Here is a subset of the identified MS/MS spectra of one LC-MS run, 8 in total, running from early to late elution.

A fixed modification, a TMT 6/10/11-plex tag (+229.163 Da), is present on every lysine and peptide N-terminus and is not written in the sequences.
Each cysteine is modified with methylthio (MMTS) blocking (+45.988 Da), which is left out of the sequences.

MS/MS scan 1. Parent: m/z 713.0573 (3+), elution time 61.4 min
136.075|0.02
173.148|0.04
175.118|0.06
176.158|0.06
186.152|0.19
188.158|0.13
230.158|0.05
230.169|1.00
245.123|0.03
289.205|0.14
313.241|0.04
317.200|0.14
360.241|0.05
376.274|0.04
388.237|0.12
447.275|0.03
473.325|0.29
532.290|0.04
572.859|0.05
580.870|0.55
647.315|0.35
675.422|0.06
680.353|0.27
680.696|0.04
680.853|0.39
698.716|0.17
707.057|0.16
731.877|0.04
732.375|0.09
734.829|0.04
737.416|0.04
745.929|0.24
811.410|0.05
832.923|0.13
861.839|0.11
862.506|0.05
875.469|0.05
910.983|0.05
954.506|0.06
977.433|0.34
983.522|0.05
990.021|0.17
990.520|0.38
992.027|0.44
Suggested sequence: SASGDQSDQKTTPK (prob. 0.99)
Annotation:
136.075|0.02 <unassigned>
173.148|0.04 <unassigned>
175.118|0.06 <unassigned>
176.158|0.06 <unassigned>
186.152|0.19 <unassigned>
188.158|0.13 <unassigned>
230.158|0.05 <unassigned>
230.169|1.00 <tag ion>
245.123|0.03 <unassigned>
289.205|0.14 <a(1)>
313.241|0.04 <unassigned>
317.200|0.14 <b(1)>
360.241|0.05 <a(2)>
376.274|0.04 <y(1)>
388.237|0.12 <b(2)>
447.275|0.03 <a(3)>
473.325|0.29 <y(2)>
532.290|0.04 <b(4)>
572.859|0.05 <unassigned>
580.870|0.55 <y(6)^2>
647.315|0.35 <b(5)>
675.422|0.06 <y(4)>
680.353|0.27 <unassigned>
680.696|0.04 <unassigned>
680.853|0.39 <unassigned>
698.716|0.17 <unassigned>
707.057|0.16 <p-H2O^3>
731.877|0.04 <b(10)^2>
732.375|0.09 <unassigned>
734.829|0.04 <unassigned>
737.416|0.04 <y(9)-NH3^2>
745.929|0.24 <y(9)^2>
811.410|0.05 <unassigned>
832.923|0.13 <b(12)^2>
861.839|0.11 <unassigned>
862.506|0.05 <unassigned>
875.469|0.05 <y(12)^2>
910.983|0.05 <y(13)^2>
954.506|0.06 <unassigned>
977.433|0.34 <b(8)>
983.522|0.05 <unassigned>
990.021|0.17 <unassigned>
990.520|0.38 <unassigned>
992.027|0.44 <unassigned>

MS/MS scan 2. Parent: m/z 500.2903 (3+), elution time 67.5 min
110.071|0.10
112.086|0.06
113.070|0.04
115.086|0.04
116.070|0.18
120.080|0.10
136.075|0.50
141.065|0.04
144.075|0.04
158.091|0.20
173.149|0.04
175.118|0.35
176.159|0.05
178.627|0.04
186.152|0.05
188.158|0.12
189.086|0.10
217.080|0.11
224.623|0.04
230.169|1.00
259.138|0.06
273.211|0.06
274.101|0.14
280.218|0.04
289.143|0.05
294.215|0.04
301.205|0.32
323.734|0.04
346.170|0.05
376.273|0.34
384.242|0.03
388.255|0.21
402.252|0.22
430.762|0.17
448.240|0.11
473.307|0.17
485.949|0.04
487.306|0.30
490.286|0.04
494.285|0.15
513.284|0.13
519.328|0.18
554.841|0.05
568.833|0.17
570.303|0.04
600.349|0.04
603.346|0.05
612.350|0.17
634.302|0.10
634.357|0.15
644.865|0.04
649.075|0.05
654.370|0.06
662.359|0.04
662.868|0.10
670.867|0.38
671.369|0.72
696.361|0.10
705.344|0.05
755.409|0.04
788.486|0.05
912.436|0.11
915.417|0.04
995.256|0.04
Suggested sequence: KSEGLYSTR (prob. 0.99)
Annotation:
110.071|0.10 <unassigned>
112.086|0.06 <Imm-R-NH3>
113.070|0.04 <unassigned>
115.086|0.04 <unassigned>
116.070|0.18 <unassigned>
120.080|0.10 <unassigned>
136.075|0.50 <Imm-Y>
141.065|0.04 <unassigned>
144.075|0.04 <unassigned>
158.091|0.20 <y(1)-NH3>
173.149|0.04 <unassigned>
175.118|0.35 <y(1)>
176.159|0.05 <unassigned>
178.627|0.04 <unassigned>
186.152|0.05 <unassigned>
188.158|0.12 <unassigned>
189.086|0.10 <unassigned>
217.080|0.11 <unassigned>
224.623|0.04 <unassigned>
230.169|1.00 <tag ion>
259.138|0.06 <y(2)-NH3>
273.211|0.06 <unassigned>
274.101|0.14 <int(SEG)>
280.218|0.04 <unassigned>
289.143|0.05 <unassigned>
294.215|0.04 <b(1)^2>
301.205|0.32 <unassigned>
323.734|0.04 <unassigned>
346.170|0.05 <y(3)-NH3>
376.273|0.34 <unassigned>
384.242|0.03 <unassigned>
388.255|0.21 <unassigned>
402.252|0.22 <b(3)^2>
430.762|0.17 <b(4)^2>
448.240|0.11 <unassigned>
473.307|0.17 <unassigned>
485.949|0.04 <unassigned>
487.306|0.30 <b(5)^2>
490.286|0.04 <unassigned>
494.285|0.15 <p-H2O^3>
513.284|0.13 <unassigned>
519.328|0.18 <unassigned>
554.841|0.05 <unassigned>
568.833|0.17 <b(6)^2>
570.303|0.04 <unassigned>
600.349|0.04 <unassigned>
603.346|0.05 <b(7)-H2O^2>
612.350|0.17 <b(7)^2>
634.302|0.10 <unassigned>
634.357|0.15 <unassigned>
644.865|0.04 <unassigned>
649.075|0.05 <unassigned>
654.370|0.06 <unassigned>
662.359|0.04 <unassigned>
662.868|0.10 <b(8)^2>
670.867|0.38 <unassigned>
671.369|0.72 <unassigned>
696.361|0.10 <y(6)>
705.344|0.05 <unassigned>
755.409|0.04 <unassigned>
788.486|0.05 <unassigned>
912.436|0.11 <y(8)>
915.417|0.04 <unassigned>
995.256|0.04 <unassigned>

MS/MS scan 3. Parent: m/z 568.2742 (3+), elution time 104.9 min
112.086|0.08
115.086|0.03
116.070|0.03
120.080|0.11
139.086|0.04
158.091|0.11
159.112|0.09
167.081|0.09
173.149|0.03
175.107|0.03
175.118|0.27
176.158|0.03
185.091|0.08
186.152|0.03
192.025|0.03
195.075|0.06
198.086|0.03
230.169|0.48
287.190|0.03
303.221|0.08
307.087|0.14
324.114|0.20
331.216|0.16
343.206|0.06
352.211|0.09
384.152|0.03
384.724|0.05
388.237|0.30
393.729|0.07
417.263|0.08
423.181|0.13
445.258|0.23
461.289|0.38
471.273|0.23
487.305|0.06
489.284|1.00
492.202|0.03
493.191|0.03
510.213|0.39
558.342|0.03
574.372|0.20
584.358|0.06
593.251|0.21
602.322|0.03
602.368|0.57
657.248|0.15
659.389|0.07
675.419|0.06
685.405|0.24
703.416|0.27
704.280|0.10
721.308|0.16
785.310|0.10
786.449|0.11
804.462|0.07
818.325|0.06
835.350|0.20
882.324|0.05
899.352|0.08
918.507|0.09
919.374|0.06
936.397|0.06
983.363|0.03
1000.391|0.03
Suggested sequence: TGTLTTNQM[+15.9949]SVCR (prob. 0.99)
Annotation:
112.086|0.08 <Imm-R-NH3>
115.086|0.03 <unassigned>
116.070|0.03 <unassigned>
120.080|0.11 <unassigned>
139.086|0.04 <unassigned>
158.091|0.11 <y(1)-NH3>
159.112|0.09 <unassigned>
167.081|0.09 <unassigned>
173.149|0.03 <unassigned>
175.107|0.03 <unassigned>
175.118|0.27 <y(1)>
176.158|0.03 <unassigned>
185.091|0.08 <unassigned>
186.152|0.03 <unassigned>
192.025|0.03 <unassigned>
195.075|0.06 <unassigned>
198.086|0.03 <unassigned>
230.169|0.48 <tag ion>
287.190|0.03 <unassigned>
303.221|0.08 <a(1)>
307.087|0.14 <y(2)-NH3>
324.114|0.20 <y(2)>
331.216|0.16 <b(1)>
343.206|0.06 <unassigned>
352.211|0.09 <unassigned>
384.152|0.03 <y(6)-H2O^2>
384.724|0.05 <unassigned>
388.237|0.30 <b(2)>
393.729|0.07 <unassigned>
417.263|0.08 <unassigned>
423.181|0.13 <y(3)>
445.258|0.23 <unassigned>
461.289|0.38 <a(3)>
471.273|0.23 <b(3)-H2O>
487.305|0.06 <unassigned>
489.284|1.00 <b(3)>
492.202|0.03 <y(4)-H2O>
493.191|0.03 <y(4)-NH3>
510.213|0.39 <y(4)>
558.342|0.03 <unassigned>
574.372|0.20 <a(4)>
584.358|0.06 <b(4)-H2O>
593.251|0.21 <y(5)-CH4SO>
602.322|0.03 <unassigned>
602.368|0.57 <b(4)>
657.248|0.15 <y(5)>
659.389|0.07 <unassigned>
675.419|0.06 <a(5)>
685.405|0.24 <b(5)-H2O>
703.416|0.27 <b(5)>
704.280|0.10 <unassigned>
721.308|0.16 <y(6)-CH4SO>
785.310|0.10 <y(6)>
786.449|0.11 <b(6)-H2O>
804.462|0.07 <b(6)>
818.325|0.06 <unassigned>
835.350|0.20 <y(7)-CH4SO>
882.324|0.05 <y(7)-NH3>
899.352|0.08 <y(7)>
918.507|0.09 <b(7)>
919.374|0.06 <unassigned>
936.397|0.06 <y(8)-CH4SO>
983.363|0.03 <y(8)-NH3>
1000.391|0.03 <y(8)>

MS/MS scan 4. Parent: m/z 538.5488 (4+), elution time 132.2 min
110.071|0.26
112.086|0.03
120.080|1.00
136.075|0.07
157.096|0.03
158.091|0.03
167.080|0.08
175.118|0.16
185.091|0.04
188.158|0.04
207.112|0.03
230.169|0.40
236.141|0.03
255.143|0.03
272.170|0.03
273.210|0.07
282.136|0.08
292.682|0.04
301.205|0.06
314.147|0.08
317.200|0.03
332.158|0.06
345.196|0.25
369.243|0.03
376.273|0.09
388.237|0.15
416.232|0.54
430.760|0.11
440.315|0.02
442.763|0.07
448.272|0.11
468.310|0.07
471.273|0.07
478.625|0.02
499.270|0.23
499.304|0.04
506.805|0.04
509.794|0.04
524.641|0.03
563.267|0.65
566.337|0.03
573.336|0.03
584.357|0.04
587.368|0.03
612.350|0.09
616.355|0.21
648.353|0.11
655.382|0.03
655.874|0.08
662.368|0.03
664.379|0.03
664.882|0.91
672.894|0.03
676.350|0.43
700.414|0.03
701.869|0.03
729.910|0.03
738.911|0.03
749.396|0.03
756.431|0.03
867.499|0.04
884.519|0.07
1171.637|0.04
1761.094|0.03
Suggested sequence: DAM[+15.9949]LFPSFIHSQKR (prob. 0.99)
Annotation:
110.071|0.26 <Imm-H>
112.086|0.03 <Imm-R-NH3>
120.080|1.00 <Imm-F>
136.075|0.07 <unassigned>
157.096|0.03 <int(PS-CO)>
158.091|0.03 <y(1)-NH3>
167.080|0.08 <int(PS-H2O)>
175.118|0.16 <y(1)>
185.091|0.04 <int(PS)>
188.158|0.04 <unassigned>
207.112|0.03 <unassigned>
230.169|0.40 <tag ion>
236.141|0.03 <unassigned>
255.143|0.03 <unassigned>
272.170|0.03 <unassigned>
273.210|0.07 <unassigned>
282.136|0.08 <unassigned>
292.682|0.04 <unassigned>
301.205|0.06 <unassigned>
314.147|0.08 <int(FPS-H2O)>
317.200|0.03 <a(1)>
332.158|0.06 <int(FPS)>
345.196|0.25 <b(1)>
369.243|0.03 <unassigned>
376.273|0.09 <unassigned>
388.237|0.15 <a(2)>
416.232|0.54 <b(2)>
430.760|0.11 <unassigned>
440.315|0.02 <unassigned>
442.763|0.07 <y(5)^2>
448.272|0.11 <unassigned>
468.310|0.07 <unassigned>
471.273|0.07 <unassigned>
478.625|0.02 <unassigned>
499.270|0.23 <b(3)-CH4SO>
499.304|0.04 <y(6)^2>
506.805|0.04 <unassigned>
509.794|0.04 <unassigned>
524.641|0.03 <unassigned>
563.267|0.65 <b(3)>
566.337|0.03 <unassigned>
573.336|0.03 <unassigned>
584.357|0.04 <unassigned>
587.368|0.03 <unassigned>
612.350|0.09 <b(4)-CH4SO>
616.355|0.21 <y(8)^2>
648.353|0.11 <a(4)>
655.382|0.03 <unassigned>
655.874|0.08 <y(9)-H2O^2>
662.368|0.03 <unassigned>
664.379|0.03 <unassigned>
664.882|0.91 <y(9)^2>
672.894|0.03 <unassigned>
676.350|0.43 <b(4)>
700.414|0.03 <unassigned>
701.869|0.03 <unassigned>
729.910|0.03 <unassigned>
738.911|0.03 <unassigned>
749.396|0.03 <unassigned>
756.431|0.03 <unassigned>
867.499|0.04 <y(5)-NH3>
884.519|0.07 <y(5)>
1171.637|0.04 <unassigned>
1761.094|0.03 <unassigned>

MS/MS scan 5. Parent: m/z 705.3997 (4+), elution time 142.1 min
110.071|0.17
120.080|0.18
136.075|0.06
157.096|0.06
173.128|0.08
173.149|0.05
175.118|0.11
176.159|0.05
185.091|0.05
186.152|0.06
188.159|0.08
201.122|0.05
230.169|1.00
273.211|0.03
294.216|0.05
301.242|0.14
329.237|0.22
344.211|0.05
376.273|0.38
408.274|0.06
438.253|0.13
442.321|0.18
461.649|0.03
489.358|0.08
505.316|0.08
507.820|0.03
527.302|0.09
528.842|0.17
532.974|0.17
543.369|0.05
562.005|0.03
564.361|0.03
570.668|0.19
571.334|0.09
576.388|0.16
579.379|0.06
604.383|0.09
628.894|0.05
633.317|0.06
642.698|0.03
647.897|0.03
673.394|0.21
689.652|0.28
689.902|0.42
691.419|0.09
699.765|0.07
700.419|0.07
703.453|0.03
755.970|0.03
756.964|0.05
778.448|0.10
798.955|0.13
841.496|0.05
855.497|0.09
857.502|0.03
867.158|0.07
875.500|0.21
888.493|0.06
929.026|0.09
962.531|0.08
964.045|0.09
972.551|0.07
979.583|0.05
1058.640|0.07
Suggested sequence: VIHSVGKDSTNIFSPSDSLK (prob. 0.99)
Annotation:
110.071|0.17 <Imm-H>
120.080|0.18 <Imm-F>
136.075|0.06 <unassigned>
157.096|0.06 <int(VG)>
173.128|0.08 <int(SL-CO)>
173.149|0.05 <unassigned>
175.118|0.11 <unassigned>
176.159|0.05 <unassigned>
185.091|0.05 <int(SP)>
186.152|0.06 <unassigned>
188.159|0.08 <unassigned>
201.122|0.05 <int(SL)>
230.169|1.00 <tag ion>
273.211|0.03 <unassigned>
294.216|0.05 <unassigned>
301.242|0.14 <a(1)>
329.237|0.22 <b(1)>
344.211|0.05 <unassigned>
376.273|0.38 <y(1)>
408.274|0.06 <unassigned>
438.253|0.13 <y(6)^2>
442.321|0.18 <b(2)>
461.649|0.03 <unassigned>
489.358|0.08 <y(2)>
505.316|0.08 <unassigned>
507.820|0.03 <unassigned>
527.302|0.09 <unassigned>
528.842|0.17 <unassigned>
532.974|0.17 <b(11)^3>
543.369|0.05 <unassigned>
562.005|0.03 <unassigned>
564.361|0.03 <unassigned>
570.668|0.19 <b(12)^3>
571.334|0.09 <unassigned>
576.388|0.16 <y(3)>
579.379|0.06 <b(3)>
604.383|0.09 <unassigned>
628.894|0.05 <unassigned>
633.317|0.06 <unassigned>
642.698|0.03 <unassigned>
647.897|0.03 <b(8)^2>
673.394|0.21 <unassigned>
689.652|0.28 <unassigned>
689.902|0.42 <unassigned>
691.419|0.09 <y(4)>
699.765|0.07 <unassigned>
700.419|0.07 <unassigned>
703.453|0.03 <unassigned>
755.970|0.03 <unassigned>
756.964|0.05 <unassigned>
778.448|0.10 <y(5)>
798.955|0.13 <b(11)^2>
841.496|0.05 <unassigned>
855.497|0.09 <b(12)^2>
857.502|0.03 <unassigned>
867.158|0.07 <unassigned>
875.500|0.21 <y(6)>
888.493|0.06 <unassigned>
929.026|0.09 <b(13)^2>
962.531|0.08 <y(7)>
964.045|0.09 <unassigned>
972.551|0.07 <b(14)^2>
979.583|0.05 <unassigned>
1058.640|0.07 <unassigned>

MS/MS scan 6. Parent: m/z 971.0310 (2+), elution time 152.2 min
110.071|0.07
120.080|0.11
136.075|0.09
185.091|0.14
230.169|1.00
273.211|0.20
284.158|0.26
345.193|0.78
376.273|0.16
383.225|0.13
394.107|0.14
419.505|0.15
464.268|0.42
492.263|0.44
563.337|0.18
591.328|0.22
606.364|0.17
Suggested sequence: DFVSATASVEVTEK (prob. 0.90)
Annotation:
110.071|0.07 <unassigned>
120.080|0.11 <Imm-F>
136.075|0.09 <unassigned>
185.091|0.14 <unassigned>
230.169|1.00 <tag ion>
273.211|0.20 <unassigned>
284.158|0.26 <unassigned>
345.193|0.78 <b(1)>
376.273|0.16 <y(1)>
383.225|0.13 <unassigned>
394.107|0.14 <unassigned>
419.505|0.15 <unassigned>
464.268|0.42 <a(2)>
492.263|0.44 <b(2)>
563.337|0.18 <a(3)>
591.328|0.22 <b(3)>
606.364|0.17 <y(3)>

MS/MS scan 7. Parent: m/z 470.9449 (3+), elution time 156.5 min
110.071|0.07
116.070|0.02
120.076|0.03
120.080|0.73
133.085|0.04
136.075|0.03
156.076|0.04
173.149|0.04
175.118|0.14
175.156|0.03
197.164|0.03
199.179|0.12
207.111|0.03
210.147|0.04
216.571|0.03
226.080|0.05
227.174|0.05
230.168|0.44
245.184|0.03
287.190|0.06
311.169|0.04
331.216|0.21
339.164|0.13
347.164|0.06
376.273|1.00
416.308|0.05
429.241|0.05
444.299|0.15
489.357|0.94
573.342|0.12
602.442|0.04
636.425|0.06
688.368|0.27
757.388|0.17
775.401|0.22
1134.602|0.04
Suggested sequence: TLEDSFLK (prob. 0.99)
Annotation:
110.071|0.07 <unassigned>
116.070|0.02 <unassigned>
120.076|0.03 <unassigned>
120.080|0.73 <Imm-F>
133.085|0.04 <unassigned>
136.075|0.03 <unassigned>
156.076|0.04 <unassigned>
173.149|0.04 <unassigned>
175.118|0.14 <unassigned>
175.156|0.03 <unassigned>
197.164|0.03 <unassigned>
199.179|0.12 <unassigned>
207.111|0.03 <unassigned>
210.147|0.04 <unassigned>
216.571|0.03 <unassigned>
226.080|0.05 <unassigned>
227.174|0.05 <unassigned>
230.168|0.44 <tag ion>
245.184|0.03 <y(2)^2>
287.190|0.06 <unassigned>
311.169|0.04 <unassigned>
331.216|0.21 <b(1)>
339.164|0.13 <unassigned>
347.164|0.06 <unassigned>
376.273|1.00 <y(1)>
416.308|0.05 <a(2)>
429.241|0.05 <unassigned>
444.299|0.15 <b(2)>
489.357|0.94 <y(2)>
573.342|0.12 <b(3)>
602.442|0.04 <unassigned>
636.425|0.06 <y(3)>
688.368|0.27 <b(4)>
757.388|0.17 <b(5)-H2O>
775.401|0.22 <b(5)>
1134.602|0.04 <unassigned>

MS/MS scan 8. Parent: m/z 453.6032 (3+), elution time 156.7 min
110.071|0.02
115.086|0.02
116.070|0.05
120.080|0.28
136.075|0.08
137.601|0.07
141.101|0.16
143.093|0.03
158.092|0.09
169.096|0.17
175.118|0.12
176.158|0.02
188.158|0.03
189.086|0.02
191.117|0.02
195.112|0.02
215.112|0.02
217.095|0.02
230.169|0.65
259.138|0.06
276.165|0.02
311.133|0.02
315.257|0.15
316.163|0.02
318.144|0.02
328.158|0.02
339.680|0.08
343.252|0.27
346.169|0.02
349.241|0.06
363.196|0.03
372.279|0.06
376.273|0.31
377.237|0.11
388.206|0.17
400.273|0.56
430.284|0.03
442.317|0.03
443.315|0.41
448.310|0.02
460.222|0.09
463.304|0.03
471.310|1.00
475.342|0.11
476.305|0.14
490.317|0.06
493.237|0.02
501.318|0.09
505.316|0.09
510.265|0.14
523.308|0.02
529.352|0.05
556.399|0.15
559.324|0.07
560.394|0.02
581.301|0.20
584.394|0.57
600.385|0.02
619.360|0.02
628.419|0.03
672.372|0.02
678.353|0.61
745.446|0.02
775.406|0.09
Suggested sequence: LGALPPAFSTR (prob. 0.99)
Annotation:
110.071|0.02 <unassigned>
115.086|0.02 <unassigned>
116.070|0.05 <unassigned>
120.080|0.28 <Imm-F>
136.075|0.08 <unassigned>
137.601|0.07 <unassigned>
141.101|0.16 <int(PA-CO)>
143.093|0.03 <unassigned>
158.092|0.09 <y(1)-NH3>
169.096|0.17 <int(PA)>
175.118|0.12 <y(1)>
176.158|0.02 <unassigned>
188.158|0.03 <unassigned>
189.086|0.02 <int(ST)>
191.117|0.02 <unassigned>
195.112|0.02 <int(PP)>
215.112|0.02 <unassigned>
217.095|0.02 <unassigned>
230.169|0.65 <tag ion>
259.138|0.06 <y(2)-NH3>
276.165|0.02 <y(2)>
311.133|0.02 <unassigned>
315.257|0.15 <a(1)>
316.163|0.02 <int(PAF)>
318.144|0.02 <unassigned>
328.158|0.02 <unassigned>
339.680|0.08 <y(6)^2>
343.252|0.27 <b(1)>
346.169|0.02 <y(3)-NH3>
349.241|0.06 <unassigned>
363.196|0.03 <y(3)>
372.279|0.06 <a(2)>
376.273|0.31 <unassigned>
377.237|0.11 <unassigned>
388.206|0.17 <y(7)^2>
400.273|0.56 <b(2)>
430.284|0.03 <unassigned>
442.317|0.03 <unassigned>
443.315|0.41 <a(3)>
448.310|0.02 <unassigned>
460.222|0.09 <unassigned>
463.304|0.03 <unassigned>
471.310|1.00 <b(3)>
475.342|0.11 <unassigned>
476.305|0.14 <unassigned>
490.317|0.06 <unassigned>
493.237|0.02 <y(4)-NH3>
501.318|0.09 <unassigned>
505.316|0.09 <unassigned>
510.265|0.14 <y(4)>
523.308|0.02 <unassigned>
529.352|0.05 <unassigned>
556.399|0.15 <a(4)>
559.324|0.07 <unassigned>
560.394|0.02 <unassigned>
581.301|0.20 <y(5)>
584.394|0.57 <b(4)>
600.385|0.02 <unassigned>
619.360|0.02 <unassigned>
628.419|0.03 <unassigned>
672.372|0.02 <unassigned>
678.353|0.61 <y(6)>
745.446|0.02 <unassigned>
775.406|0.09 <y(7)>

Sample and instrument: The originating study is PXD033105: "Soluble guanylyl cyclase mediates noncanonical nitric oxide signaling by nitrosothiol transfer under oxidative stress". The study covers Mus musculus and Rattus norvegicus. Digestion: trypsin. Spectrometer: Q Exactive HF.